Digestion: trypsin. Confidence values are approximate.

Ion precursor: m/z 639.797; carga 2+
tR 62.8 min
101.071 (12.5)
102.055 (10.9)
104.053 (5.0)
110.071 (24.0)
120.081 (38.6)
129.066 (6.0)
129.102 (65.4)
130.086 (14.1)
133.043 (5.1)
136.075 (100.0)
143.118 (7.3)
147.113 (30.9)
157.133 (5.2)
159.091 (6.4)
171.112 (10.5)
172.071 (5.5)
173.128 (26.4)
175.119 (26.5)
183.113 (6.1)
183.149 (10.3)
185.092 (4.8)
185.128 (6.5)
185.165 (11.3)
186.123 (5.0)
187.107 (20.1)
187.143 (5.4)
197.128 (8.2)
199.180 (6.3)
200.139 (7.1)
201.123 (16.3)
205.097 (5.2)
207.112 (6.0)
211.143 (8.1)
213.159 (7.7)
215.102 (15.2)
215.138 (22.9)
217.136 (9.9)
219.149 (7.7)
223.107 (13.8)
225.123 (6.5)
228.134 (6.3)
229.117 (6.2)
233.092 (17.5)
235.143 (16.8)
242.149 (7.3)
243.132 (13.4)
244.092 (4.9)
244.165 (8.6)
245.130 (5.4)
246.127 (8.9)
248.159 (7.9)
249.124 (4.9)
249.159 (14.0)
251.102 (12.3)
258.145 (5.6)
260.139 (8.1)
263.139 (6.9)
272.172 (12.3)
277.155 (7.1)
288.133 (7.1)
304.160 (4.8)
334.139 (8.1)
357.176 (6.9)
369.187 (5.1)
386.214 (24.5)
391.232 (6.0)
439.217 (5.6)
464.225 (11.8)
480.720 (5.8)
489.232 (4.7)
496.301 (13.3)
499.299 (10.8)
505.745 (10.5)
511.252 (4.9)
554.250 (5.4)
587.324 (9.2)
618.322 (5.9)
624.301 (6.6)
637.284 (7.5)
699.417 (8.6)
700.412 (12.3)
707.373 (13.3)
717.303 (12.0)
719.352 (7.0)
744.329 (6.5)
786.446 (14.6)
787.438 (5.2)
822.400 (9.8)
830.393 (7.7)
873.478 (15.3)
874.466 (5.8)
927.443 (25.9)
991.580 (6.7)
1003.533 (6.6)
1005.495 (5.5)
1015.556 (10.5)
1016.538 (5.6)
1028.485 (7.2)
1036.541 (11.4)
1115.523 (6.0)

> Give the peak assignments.
102.055  imm E
129.102  y1-H2O
130.086  y1-NH3
136.075  imm Y
147.113  y1
223.107  a2
233.092  b2-H2O
251.102  b2
258.145  y2-H2O
334.139  b3-H2O
439.217  y3
464.225  y7²⁺
489.232  internal PLYD
505.745  y8-H2O²⁺
717.303  y5
830.393  y6
927.443  y7
1028.485  y8
1115.523  y9

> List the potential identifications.
1) YSTPLYDYEK [near certain, 99%]

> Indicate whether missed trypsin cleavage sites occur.
None were missed.

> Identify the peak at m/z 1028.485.
You are looking at y8 at m/z 1028.485, which corresponds to the last 8 residues (TPLYDYEK), charge 1+.

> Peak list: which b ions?
b2.

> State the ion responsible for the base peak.
You are looking at imm Y at m/z 136.075, which corresponds to the immonium ion of tyrosine.